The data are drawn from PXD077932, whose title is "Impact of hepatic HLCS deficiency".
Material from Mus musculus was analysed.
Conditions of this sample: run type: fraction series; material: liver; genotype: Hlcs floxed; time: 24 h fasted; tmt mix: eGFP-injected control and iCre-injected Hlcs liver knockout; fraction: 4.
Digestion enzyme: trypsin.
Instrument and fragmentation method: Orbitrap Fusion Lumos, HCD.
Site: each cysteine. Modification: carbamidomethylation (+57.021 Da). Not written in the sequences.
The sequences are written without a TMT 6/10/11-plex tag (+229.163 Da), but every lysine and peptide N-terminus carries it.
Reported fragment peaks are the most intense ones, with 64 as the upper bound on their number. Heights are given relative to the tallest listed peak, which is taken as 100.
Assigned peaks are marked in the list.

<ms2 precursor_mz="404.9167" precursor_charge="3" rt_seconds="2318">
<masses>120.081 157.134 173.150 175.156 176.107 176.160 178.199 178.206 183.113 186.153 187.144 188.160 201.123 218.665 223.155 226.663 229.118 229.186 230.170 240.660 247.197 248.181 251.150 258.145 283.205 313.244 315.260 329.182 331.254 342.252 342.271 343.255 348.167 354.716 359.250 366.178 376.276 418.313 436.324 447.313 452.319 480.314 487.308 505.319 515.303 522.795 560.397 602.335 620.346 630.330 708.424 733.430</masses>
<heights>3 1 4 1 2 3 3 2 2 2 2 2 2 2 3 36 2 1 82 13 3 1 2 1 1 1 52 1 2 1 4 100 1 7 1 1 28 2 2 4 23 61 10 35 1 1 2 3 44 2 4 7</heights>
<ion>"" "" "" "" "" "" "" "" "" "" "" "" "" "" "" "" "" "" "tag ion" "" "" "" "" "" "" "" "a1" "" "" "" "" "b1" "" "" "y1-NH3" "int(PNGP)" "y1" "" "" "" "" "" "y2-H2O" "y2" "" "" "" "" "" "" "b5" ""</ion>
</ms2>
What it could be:
* LPNGPEK, probability 0.80